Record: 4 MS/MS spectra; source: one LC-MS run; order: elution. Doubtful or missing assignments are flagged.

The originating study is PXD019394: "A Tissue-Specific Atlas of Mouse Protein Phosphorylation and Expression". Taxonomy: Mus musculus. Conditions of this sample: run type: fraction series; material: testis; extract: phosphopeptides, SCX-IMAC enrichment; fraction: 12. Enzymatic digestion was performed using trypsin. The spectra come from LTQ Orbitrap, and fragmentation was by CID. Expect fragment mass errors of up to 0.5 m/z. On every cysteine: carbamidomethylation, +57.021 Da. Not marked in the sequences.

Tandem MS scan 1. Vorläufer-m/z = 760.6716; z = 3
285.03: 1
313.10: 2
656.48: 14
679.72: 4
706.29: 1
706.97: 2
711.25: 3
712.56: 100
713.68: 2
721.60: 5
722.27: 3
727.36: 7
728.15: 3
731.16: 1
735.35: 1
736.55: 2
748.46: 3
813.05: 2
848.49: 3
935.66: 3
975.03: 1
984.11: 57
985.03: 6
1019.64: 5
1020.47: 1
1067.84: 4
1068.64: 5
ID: GSPAPSSASSSASDLSRS[Phospho]PAHSR isolated at M+1 [45%]; or GSPAPSSASSSASDLSRSPAHS[Phospho]R isolated at M+1 [15%]; or GSPAPSSASSSASDLS[Phospho]RSPAHSR isolated at M+1 [10%]; or GSPAPSSASSSAS[Phospho]DLSRSPAHSR isolated at M+1 [10%]
Positional isomers that this scan does not fully resolve.
Peak assignments (best match):
285.03: 1 ?
313.10: 2 b(4)
656.48: 14 y(19) 3+
679.72: 4 ?
706.29: 1 ?
706.97: 2 ?
711.25: 3 ?
712.56: 100 y(21) 3+
713.68: 2 ?
721.60: 5 ?
722.27: 3 ?
727.36: 7 ?
728.15: 3 ?
731.16: 1 ?
735.35: 1 ?
736.55: 2 ?
748.46: 3 ?
813.05: 2 ?
848.49: 3 ?
935.66: 3 ?
975.03: 1 ?
984.11: 57 y(19) 2+
985.03: 6 ?
1019.64: 5 ?
1020.47: 1 ?
1067.84: 4 y(21) 2+
1068.64: 5 ?

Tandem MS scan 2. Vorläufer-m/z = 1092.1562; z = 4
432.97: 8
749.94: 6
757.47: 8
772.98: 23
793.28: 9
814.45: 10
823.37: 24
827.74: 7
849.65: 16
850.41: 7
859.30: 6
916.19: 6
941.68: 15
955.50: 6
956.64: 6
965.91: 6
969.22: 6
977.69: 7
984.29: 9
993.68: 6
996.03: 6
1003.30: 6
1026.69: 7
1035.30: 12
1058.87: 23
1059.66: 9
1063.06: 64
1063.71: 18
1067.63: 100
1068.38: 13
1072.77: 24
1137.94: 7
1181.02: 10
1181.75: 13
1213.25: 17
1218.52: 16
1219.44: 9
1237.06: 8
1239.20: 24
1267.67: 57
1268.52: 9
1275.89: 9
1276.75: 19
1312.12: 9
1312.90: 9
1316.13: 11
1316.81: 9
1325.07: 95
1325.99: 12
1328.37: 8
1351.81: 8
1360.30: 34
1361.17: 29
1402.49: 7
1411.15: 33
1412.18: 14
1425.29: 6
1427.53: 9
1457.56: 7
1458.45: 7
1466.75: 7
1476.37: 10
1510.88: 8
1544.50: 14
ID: DLHDDDEDEEMAETADGDSMNVEESSQGS[Phospho]TTS[Phospho]DHLQHK isolated at M+1 [15%]; or DLHDDDEDEEMAETADGDSMNVEESS[Phospho]QGSTTS[Phospho]DHLQHK isolated at M+1 [15%]; or DLHDDDEDEEMAETADGDSMNVEESSQGST[Phospho]TS[Phospho]DHLQHK isolated at M+1 [5%]; or DLHDDDEDEEMAETADGDSMNVEESSQGS[Phospho]TT[Phospho]SDHLQHK isolated at M+1 [5%]
Positional isomers that this scan does not fully resolve.
Peak assignments (best match):
432.97: 8 ?
749.94: 6 y(12) 2+
757.47: 8 ?
772.98: 23 b(13) 2+
793.28: 9 y(13) 2+
814.45: 10 ?
823.37: 24 b(14) 2+
827.74: 7 ?
849.65: 16 ?
850.41: 7 ?
859.30: 6 ?
916.19: 6 ?
941.68: 15 ?
955.50: 6 b(8)
956.64: 6 ?
965.91: 6 y(16) 2+
969.22: 6 ?
977.69: 7 ?
984.29: 9 y(26) 3+
993.68: 6 ?
996.03: 6 ?
1003.30: 6 ?
1026.69: 7 ?
1035.30: 12 ?
1058.87: 23 ?
1059.66: 9 ?
1063.06: 64 ?
1063.71: 18 ?
1067.63: 100 parent-H3PO4 4+
1068.38: 13 ?
1072.77: 24 ?
1137.94: 7 y(19) 2+
1181.02: 10 ?
1181.75: 13 y(20) 2+
1213.25: 17 ?
1218.52: 16 ?
1219.44: 9 ?
1237.06: 8 ?
1239.20: 24 y(21) 2+
1267.67: 57 y(22) 2+
1268.52: 9 ?
1275.89: 9 ?
1276.75: 19 ?
1312.12: 9 ?
1312.90: 9 ?
1316.13: 11 y(23)-H2O 2+
1316.81: 9 ?
1325.07: 95 y(23) 2+
1325.99: 12 ?
1328.37: 8 ?
1351.81: 8 ?
1360.30: 34 y(24) 2+
1361.17: 29 ?
1402.49: 7 ?
1411.15: 33 y(25) 2+
1412.18: 14 ?
1425.29: 6 ?
1427.53: 9 ?
1457.56: 7 ?
1458.45: 7 ?
1466.75: 7 y(26)-H2O 2+
1476.37: 10 ?
1510.88: 8 y(27) 2+
1544.50: 14 b(13)

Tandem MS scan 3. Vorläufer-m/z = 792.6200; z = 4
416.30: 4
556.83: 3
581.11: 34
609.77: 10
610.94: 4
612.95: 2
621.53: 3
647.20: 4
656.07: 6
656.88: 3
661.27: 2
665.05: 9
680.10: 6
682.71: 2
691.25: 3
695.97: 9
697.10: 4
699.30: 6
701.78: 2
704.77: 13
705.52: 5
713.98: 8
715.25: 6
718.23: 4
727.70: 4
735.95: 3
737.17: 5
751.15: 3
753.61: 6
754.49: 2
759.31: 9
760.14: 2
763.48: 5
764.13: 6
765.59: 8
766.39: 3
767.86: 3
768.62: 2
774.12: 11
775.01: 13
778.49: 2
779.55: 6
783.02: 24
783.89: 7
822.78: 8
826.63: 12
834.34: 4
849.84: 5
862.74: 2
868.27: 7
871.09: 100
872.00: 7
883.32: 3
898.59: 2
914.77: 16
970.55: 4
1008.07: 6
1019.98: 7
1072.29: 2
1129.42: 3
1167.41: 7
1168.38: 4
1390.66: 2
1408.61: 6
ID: RES[Phospho]LTSFGNGPLSPGGPSKPGGGGGGPGSSSTSR isolated at M+1 [50%]; or RESLTS[Phospho]FGNGPLSPGGPSKPGGGGGGPGSSSTSR isolated at M+1 [30%]; or RESLT[Phospho]SFGNGPLSPGGPSKPGGGGGGPGSSSTSR isolated at M+1 [15%]
Positional isomers that this scan does not fully resolve.
Source protein: Inositol 1,4,5-trisphosphate-gated calcium channel ITPR1 (Itpr1, P11881) | Organism: Mus musculus
Peak assignments (best match):
416.30: 4 ?
556.83: 3 ?
581.11: 34 y(21) 3+
609.77: 10 ?
610.94: 4 ?
612.95: 2 ?
621.53: 3 b(12)-H3PO4 2+
647.20: 4 ?
656.07: 6 ?
656.88: 3 ?
661.27: 2 ?
665.05: 9 b(13)-H3PO4 2+
680.10: 6 ?
682.71: 2 ?
691.25: 3 ?
695.97: 9 ?
697.10: 4 ?
699.30: 6 ?
701.78: 2 ?
704.77: 13 ?
705.52: 5 ?
713.98: 8 ?
715.25: 6 ?
718.23: 4 ?
727.70: 4 ?
735.95: 3 ?
737.17: 5 ?
751.15: 3 ?
753.61: 6 ?
754.49: 2 ?
759.31: 9 b(24) 3+
760.14: 2 ?
763.48: 5 ?
764.13: 6 ?
765.59: 8 y(18) 2+
766.39: 3 ?
767.86: 3 ?
768.62: 2 ?
774.12: 11 ?
775.01: 13 ?
778.49: 2 y(8)
779.55: 6 ?
783.02: 24 ?
783.89: 7 ?
822.78: 8 y(20) 2+
826.63: 12 ?
834.34: 4 ?
849.84: 5 ?
862.74: 2 ?
868.27: 7 ?
871.09: 100 y(21) 2+
872.00: 7 ?
883.32: 3 b(7)-H2O
898.59: 2 ?
914.77: 16 y(22) 2+
970.55: 4 ?
1008.07: 6 ?
1019.98: 7 ?
1072.29: 2 ?
1129.42: 3 b(10)
1167.41: 7 ?
1168.38: 4 ?
1390.66: 2 ?
1408.61: 6 b(13)-H2O

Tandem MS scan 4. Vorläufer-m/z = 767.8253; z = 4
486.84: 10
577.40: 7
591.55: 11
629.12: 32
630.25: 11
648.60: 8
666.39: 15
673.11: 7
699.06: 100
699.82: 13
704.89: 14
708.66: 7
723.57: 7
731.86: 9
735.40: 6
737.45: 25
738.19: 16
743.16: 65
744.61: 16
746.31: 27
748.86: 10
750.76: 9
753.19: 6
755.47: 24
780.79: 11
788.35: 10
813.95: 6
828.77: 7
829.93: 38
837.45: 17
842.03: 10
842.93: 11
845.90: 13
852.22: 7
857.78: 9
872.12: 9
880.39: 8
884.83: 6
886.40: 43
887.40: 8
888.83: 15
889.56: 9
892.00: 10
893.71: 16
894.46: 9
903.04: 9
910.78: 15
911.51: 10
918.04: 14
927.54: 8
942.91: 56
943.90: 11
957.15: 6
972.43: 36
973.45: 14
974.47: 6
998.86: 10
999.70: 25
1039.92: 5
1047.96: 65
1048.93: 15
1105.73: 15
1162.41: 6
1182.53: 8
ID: KISVSDLNDPIILS[Phospho]SDDDDDDDDRT[Phospho]K isolated at M+2 [35%]; or KISVSDLNDPIILSS[Phospho]DDDDDDDDRT[Phospho]K isolated at M+2 [35%]; or KISVSDLNDPIILS[Phospho]S[Phospho]DDDDDDDDRTK isolated at M+2 [25%]
Positional isomers that this scan does not fully resolve.
Source protein: Sentrin-specific protease 6 (Senp6, Q6P7W0) | Organism: Mus musculus
Peak assignments (best match):
486.84: 10 b(9) 2+
577.40: 7 ?
591.55: 11 ?
629.12: 32 y(15) 3+
630.25: 11 ?
648.60: 8 b(12) 2+
666.39: 15 ?
673.11: 7 ?
699.06: 100 y(17) 3+
699.82: 13 ?
704.89: 14 ?
708.66: 7 ?
723.57: 7 ?
731.86: 9 ?
735.40: 6 ?
737.45: 25 ?
738.19: 16 ?
743.16: 65 parent-H3PO4 4+
744.61: 16 ?
746.31: 27 y(12) 2+
748.86: 10 ?
750.76: 9 ?
753.19: 6 ?
755.47: 24 ?
780.79: 11 ?
788.35: 10 b(14) 2+
813.95: 6 ?
828.77: 7 ?
829.93: 38 y(13) 2+
837.45: 17 y(14)-H3PO4 2+
842.03: 10 ?
842.93: 11 ?
845.90: 13 ?
852.22: 7 ?
857.78: 9 ?
872.12: 9 ?
880.39: 8 ?
884.83: 6 ?
886.40: 43 y(14) 2+
887.40: 8 ?
888.83: 15 ?
889.56: 9 b(16) 2+
892.00: 10 ?
893.71: 16 ?
894.46: 9 ?
903.04: 9 ?
910.78: 15 ?
911.51: 10 ?
918.04: 14 ?
927.54: 8 ?
942.91: 56 y(15) 2+
943.90: 11 ?
957.15: 6 ?
972.43: 36 b(9)
973.45: 14 b(9) 13C
974.47: 6 ?
998.86: 10 ?
999.70: 25 y(16) 2+
1039.92: 5 ?
1047.96: 65 y(17) 2+
1048.93: 15 ?
1105.73: 15 y(18) 2+
1162.41: 6 y(19) 2+
1182.53: 8 b(11)